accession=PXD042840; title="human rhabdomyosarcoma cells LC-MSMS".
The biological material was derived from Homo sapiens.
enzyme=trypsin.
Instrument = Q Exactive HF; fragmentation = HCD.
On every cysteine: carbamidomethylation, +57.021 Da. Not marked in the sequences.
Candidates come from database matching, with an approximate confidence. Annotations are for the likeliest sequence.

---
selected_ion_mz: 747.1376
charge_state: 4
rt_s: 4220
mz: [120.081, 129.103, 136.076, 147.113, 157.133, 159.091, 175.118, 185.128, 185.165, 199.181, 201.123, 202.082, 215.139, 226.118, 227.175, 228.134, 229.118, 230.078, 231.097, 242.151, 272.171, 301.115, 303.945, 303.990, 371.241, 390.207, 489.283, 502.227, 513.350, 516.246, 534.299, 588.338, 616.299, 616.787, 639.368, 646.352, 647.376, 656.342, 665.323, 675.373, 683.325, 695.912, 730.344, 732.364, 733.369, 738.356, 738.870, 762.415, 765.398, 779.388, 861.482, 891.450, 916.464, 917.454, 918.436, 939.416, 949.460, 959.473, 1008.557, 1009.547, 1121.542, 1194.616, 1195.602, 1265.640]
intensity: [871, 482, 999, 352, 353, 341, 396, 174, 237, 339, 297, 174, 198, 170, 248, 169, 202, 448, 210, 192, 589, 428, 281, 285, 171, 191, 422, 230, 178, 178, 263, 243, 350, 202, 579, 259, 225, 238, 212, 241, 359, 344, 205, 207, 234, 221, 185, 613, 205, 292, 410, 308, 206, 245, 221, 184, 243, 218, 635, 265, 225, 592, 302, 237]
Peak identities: 175.118 [y1]; 390.207 [y3]; 489.283 [y4]; 588.338 [y5]; 675.373 [y6]; 891.450 [y8]; 646.352 [b6]; 516.246 [b5-NH3]; 136.076 [immonium Y]; 159.091 [immonium W]
Shortlist:
1. QGYALLVSDLQQVWHEQVDTSVVSQR [90%]
Formula: C131H205N37O43 | Calculated monoisotopic mass: 2984.4992 Da | Backbone bonds with an ion: 7 of 25 | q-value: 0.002 | Source protein: Non-homologous end-joining factor 1 (NHEJ1, Q9H9Q4) | Location: 32-57 | Species: Homo sapiens | Precursor neutral mass: 2984.521 Da | Residues the ladder does not order: Q1-L6, V7-V18, D19-T20, S24-Q25